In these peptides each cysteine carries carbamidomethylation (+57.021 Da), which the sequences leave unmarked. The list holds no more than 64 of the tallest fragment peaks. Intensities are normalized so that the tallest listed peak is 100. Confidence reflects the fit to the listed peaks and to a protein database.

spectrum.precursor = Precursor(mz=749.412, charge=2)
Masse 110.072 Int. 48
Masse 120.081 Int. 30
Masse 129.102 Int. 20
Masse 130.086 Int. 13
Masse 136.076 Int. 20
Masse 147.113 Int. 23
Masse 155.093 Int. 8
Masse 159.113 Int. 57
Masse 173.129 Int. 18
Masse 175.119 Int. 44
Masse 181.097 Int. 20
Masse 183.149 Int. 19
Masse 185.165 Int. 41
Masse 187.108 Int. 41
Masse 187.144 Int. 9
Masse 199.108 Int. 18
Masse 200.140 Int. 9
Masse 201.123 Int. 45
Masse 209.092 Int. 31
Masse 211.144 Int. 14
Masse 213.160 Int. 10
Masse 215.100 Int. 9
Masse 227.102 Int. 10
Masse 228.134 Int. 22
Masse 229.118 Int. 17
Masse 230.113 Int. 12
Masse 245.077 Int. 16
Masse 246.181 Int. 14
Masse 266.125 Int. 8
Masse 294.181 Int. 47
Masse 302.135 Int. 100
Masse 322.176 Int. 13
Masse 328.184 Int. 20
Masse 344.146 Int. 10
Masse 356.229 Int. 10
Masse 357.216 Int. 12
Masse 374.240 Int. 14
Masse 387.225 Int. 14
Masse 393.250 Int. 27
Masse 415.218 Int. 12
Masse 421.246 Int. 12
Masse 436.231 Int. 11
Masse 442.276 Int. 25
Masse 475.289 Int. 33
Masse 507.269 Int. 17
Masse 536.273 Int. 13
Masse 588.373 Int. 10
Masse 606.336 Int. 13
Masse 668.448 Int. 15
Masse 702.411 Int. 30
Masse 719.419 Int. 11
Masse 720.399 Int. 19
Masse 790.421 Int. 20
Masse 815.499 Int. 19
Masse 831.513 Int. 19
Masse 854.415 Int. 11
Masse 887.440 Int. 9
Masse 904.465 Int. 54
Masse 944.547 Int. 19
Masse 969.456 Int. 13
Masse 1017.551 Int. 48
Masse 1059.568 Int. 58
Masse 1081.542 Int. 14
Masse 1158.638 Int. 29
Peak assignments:
- 1059.568: y9
- 475.289: y4
- 209.092: b2-H2O
- 702.411: y6
- 1158.638: y10
- 147.113: y1
- 129.102: y1-H2O
- 815.499: y7
- 944.547: y8
- 199.108: a2
- 246.181: y2
- 374.240: y3
- 130.086: y1-NH3
- 322.176: b3-H2O
- 536.273: b5-H2O
- 421.246: b4-H2O
- 357.216: y3-NH3
- 356.229: y3-H2O
- 344.146: internal-VDE
- 588.373: y5
- 227.102: b2
Sequence: EPIVDELNLTQVK
Reliability: 99%
Intensity explained: 28%; Backbone bonds with an ion: 11 of 12; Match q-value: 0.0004; Order taken from the database: E1-P2

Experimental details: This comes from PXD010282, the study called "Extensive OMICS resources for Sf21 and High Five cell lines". Species listed for the study: Spodoptera frugiperda and Trichoplusia ni. Experimental condition: strain: Sf21; material: cells; extract: tryptic peptides, high pH reversed-phase prefractionated; method: MaxQuant Andromeda peak list, HCD FTMS. The digesting enzyme was trypsin. Note that fragments of known charge are reported as if singly charged.